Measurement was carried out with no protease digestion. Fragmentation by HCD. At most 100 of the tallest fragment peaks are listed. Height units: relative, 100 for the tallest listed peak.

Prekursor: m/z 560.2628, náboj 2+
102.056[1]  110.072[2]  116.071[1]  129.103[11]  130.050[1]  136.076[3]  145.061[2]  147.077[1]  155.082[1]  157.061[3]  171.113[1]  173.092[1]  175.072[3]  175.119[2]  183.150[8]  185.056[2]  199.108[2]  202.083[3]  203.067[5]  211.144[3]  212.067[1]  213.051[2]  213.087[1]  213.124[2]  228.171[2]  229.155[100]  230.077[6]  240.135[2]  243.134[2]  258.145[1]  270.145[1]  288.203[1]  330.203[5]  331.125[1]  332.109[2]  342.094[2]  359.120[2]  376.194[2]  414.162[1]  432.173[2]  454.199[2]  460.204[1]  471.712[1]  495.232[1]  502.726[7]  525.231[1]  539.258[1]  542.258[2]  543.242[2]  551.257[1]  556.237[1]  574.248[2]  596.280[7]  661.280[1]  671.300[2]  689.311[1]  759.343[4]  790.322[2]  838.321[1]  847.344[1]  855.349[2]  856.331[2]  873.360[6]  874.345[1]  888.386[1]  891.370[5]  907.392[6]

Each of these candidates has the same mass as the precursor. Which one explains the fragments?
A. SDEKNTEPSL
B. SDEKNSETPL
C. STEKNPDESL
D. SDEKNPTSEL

SDEKNSETPL, candidate B. Matched b and y ions per candidate: 4 for A, 9 for B, 0 for C and 5 for D.

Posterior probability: 0.99
Annotation:
  229.16 y2+
  873.36 b8-H2O+
  891.37 b8+
  203.07 b2+
  330.20 y3+
  211.14 y2-H2O+
  175.07 a2+
  202.08 int NS
  240.14 int EK-H2O
  432.17 int NSET
  574.25 b5+
  185.06 b2-H2O+
  790.32 b7+
  199.11 int TP
  332.11 b3+
  551.26 prec-H2O++
  874.35 b8-NH3+
  171.11 int TP-CO
  258.15 int EK
  331.13 int NSE
  102.06 immonium E
  661.28 b6+
  556.24 b5-H2O+
  460.20 b4+
Another precursor seems to contribute: DNEYGYSNR (2+, m/z 559.23): y1+ 175.12, b2+ 230.08, b3+ 359.12, y3+ 376.19, y4+ 539.26, y5+ 596.28, y6+ 759.34, y7+ 888.39